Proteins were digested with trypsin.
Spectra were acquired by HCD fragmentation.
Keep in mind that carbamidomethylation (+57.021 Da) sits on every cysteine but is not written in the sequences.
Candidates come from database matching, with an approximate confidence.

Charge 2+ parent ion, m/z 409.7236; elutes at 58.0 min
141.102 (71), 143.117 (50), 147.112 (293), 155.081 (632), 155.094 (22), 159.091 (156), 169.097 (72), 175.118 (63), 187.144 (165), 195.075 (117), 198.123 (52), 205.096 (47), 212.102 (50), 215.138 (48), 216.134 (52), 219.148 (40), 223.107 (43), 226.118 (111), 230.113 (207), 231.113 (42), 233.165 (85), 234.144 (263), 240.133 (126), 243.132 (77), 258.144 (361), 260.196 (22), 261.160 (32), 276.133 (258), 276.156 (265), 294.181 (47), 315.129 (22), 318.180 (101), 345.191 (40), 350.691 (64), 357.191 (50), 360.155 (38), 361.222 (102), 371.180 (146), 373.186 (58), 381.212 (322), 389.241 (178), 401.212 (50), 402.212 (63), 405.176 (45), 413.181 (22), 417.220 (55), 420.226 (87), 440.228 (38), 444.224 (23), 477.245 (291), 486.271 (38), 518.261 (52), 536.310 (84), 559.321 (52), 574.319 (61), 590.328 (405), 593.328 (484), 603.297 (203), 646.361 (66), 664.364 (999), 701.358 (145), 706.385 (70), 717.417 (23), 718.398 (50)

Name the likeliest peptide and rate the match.
GPAGFIEK
Certainty: 99%
Other contenders: none

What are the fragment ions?
141.102 (int(PA-CO)) | 147.112 (y1) | 155.081 (b2) | 169.097 (int(PA)) | 198.123 (a3) | 205.096 (int(GF)) | 215.138 (int(IE-CO)) | 226.118 (b3) | 233.165 (int(FI-CO)) | 243.132 (int(IE)) | 258.144 (y2-H2O) | 261.160 (int(FI)) | 276.133 (int(AGF)) | 276.156 (y2) | 318.180 (int(GFI)) | 373.186 (int(PAGF)) | 381.212 (y7^2+) | 389.241 (y3) | 401.212 (prec-NH3^2+) | 486.271 (int(PAGFI)) | 536.310 (y4) | 593.328 (y5) | 664.364 (y6)

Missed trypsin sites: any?
No, none.

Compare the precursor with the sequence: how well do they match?
The error is -0.9 ppm relative to the theoretical m/z of 409.7240.